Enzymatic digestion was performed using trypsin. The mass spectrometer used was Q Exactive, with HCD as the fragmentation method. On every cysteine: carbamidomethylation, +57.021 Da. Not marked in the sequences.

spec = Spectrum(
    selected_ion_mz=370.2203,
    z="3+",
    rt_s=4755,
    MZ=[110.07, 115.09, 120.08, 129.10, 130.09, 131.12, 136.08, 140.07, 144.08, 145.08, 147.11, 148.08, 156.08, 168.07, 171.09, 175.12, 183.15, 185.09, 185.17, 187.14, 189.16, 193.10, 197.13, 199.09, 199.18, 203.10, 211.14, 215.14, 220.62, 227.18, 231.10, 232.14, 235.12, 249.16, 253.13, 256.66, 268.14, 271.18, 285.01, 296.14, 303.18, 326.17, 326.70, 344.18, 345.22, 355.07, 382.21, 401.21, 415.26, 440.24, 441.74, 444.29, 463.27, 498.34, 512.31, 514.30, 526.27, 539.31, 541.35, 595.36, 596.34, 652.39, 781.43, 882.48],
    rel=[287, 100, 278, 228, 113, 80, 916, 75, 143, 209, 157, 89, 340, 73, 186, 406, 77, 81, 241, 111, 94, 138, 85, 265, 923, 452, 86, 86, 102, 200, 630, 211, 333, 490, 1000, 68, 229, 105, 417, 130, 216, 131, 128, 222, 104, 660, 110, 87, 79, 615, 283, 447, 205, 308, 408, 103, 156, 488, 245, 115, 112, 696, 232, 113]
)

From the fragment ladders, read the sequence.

Neutral mass 1107.639 Da (precursor m/z 370.2203, 3+).

Reading from the C-terminal end, the y series starts at water plus a proton (19.018):
y1 175.12: +156.10 = R
y2 303.18: +128.06 = Q
y3 440.24: +137.06 = H
y4 539.31: +99.07 = V
y5 652.39: +113.08 = L/I
y6 781.43: +129.04 = E
y7 882.48: +101.05 = T
Going from the last y ion to the whole peptide (MH+): 226.17 = perhaps L/I + L/I

From these steps alone: [226.17 Da]TELVHQR. Mass does not tell L from I, so L stands for either.

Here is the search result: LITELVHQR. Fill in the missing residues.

- LI: calculated 226.168, observed 226.17
Whole peptide: calculated 1107.640 Da, measured 1107.639.

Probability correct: 0.99
Fragment matches: 110.07 (Imm-H); 175.12 (y(1)); 199.18 (a(2)); 220.62 (y(3)(2+)); 227.18 (b(2)); 303.18 (y(2)); 326.17 (internal ITE-18); 326.70 (y(5)(2+)); 344.18 (internal ITE); 382.21 (y(6)-18(2+)); 440.24 (y(3)); 441.74 (y(7)(2+)); 539.31 (y(4)); 652.39 (y(5)); 781.43 (y(6)); 882.48 (y(7))